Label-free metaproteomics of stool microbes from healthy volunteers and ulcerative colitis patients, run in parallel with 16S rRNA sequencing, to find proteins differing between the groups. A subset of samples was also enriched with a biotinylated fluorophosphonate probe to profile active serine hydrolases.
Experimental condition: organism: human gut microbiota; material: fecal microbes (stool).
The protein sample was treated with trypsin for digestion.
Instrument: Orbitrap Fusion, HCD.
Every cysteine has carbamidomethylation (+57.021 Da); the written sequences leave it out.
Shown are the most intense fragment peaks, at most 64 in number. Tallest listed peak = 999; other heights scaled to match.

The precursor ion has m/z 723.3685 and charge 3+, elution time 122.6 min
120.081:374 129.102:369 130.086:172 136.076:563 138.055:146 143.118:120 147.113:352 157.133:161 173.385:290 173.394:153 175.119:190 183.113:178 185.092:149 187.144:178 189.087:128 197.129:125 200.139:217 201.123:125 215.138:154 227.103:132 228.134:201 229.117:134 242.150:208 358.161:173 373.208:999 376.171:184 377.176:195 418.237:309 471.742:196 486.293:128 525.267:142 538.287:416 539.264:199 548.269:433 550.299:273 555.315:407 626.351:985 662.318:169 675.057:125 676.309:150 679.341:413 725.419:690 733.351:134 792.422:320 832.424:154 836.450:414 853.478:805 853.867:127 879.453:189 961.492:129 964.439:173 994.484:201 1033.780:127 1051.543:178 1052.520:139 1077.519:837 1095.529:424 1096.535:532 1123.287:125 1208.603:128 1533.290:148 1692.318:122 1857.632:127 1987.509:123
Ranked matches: no confident match
Measured neutral mass: 2167.084 Da